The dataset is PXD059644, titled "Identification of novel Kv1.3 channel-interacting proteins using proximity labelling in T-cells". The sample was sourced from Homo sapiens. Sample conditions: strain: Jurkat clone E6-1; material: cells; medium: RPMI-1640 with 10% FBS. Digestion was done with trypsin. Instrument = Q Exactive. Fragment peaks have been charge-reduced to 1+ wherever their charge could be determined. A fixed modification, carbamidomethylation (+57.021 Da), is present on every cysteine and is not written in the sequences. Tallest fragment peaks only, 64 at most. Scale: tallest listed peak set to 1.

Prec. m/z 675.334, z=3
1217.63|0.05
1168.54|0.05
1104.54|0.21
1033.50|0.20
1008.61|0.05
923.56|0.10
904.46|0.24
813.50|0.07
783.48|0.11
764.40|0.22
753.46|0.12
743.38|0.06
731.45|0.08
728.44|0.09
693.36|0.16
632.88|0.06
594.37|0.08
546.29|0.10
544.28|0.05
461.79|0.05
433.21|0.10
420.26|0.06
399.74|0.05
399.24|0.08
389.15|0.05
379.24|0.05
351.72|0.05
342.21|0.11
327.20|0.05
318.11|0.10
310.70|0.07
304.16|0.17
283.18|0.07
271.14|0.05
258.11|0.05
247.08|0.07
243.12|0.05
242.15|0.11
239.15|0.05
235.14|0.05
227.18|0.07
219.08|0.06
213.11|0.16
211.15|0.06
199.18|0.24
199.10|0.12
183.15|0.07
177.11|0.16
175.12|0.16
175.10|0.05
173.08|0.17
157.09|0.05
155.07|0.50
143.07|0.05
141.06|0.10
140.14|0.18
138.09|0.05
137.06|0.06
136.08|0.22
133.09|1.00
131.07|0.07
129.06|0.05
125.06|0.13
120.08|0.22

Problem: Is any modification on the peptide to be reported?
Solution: Yes, namely oxidation on M12.

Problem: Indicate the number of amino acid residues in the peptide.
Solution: Peptide length = 18 residues.

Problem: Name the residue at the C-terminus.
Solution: Residue: arginine (R).

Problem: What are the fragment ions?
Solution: 175.12 y1, 304.16 y2, 433.21 y3, 546.29 y4, 693.36 y5, 764.40 y6, 1168.54 y10, 227.18 b2, 342.21 b3, 544.28 b5, 743.38 b7, 904.46 y8-64, 1033.50 y9-64, 1104.54 y10-64, 199.18 a2, 258.11 internal AEG, 271.14 internal AAQ, 318.11 internal DMA, 389.15 internal DMAA, 120.08 F immonium

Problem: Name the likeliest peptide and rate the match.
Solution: LLDMAAQIAEGM(+15.99)AFIEER - very high, 99%

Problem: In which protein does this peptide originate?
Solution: Tyrosine-protein kinase Lck (LCK, P06239), residues 341 to 358.

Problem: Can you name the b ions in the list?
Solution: b2, b3, b5 and b7.